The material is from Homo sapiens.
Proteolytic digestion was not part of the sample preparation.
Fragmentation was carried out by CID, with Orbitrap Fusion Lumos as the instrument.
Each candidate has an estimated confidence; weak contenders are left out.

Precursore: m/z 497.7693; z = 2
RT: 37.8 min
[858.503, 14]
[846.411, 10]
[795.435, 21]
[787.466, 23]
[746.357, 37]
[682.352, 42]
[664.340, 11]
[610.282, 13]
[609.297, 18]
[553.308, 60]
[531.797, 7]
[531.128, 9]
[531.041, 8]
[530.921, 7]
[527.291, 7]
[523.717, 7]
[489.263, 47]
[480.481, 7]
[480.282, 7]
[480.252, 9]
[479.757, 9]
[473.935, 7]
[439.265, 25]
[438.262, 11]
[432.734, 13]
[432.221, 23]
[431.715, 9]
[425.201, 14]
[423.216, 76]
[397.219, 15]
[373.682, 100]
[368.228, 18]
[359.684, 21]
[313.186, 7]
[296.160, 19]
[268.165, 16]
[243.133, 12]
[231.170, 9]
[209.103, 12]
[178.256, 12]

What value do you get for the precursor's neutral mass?
993.524 Da, from (m/z − 1.00728) × 2.

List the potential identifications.
QAIENAHVL (0.99)

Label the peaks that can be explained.
231.170 → y2
368.228 → y3
439.265 → y4
553.308 → y5
682.352 → y6
795.435 → y7
313.186 → b3
432.221 → b8++
664.340 → y6-H2O
296.160 → b3-NH3
425.201 → b4-NH3
609.297 → b6-H2O
610.282 → b6-NH3
746.357 → b7-H2O
373.682 → b7-H2O++
846.411 → b8-NH3
423.216 → b8-H2O++
209.103 → internal AH
243.133 → internal IE

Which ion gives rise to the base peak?
m/z 373.682: b7-H2O++, the first 7 residues (QAIENAH), charge 2+ after loss of water.

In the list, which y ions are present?
y2, y3, y4, y5, y6 and y7.

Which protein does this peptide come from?
Iron-responsive element-binding protein 2 (IREB2, P48200), residues 735 to 743.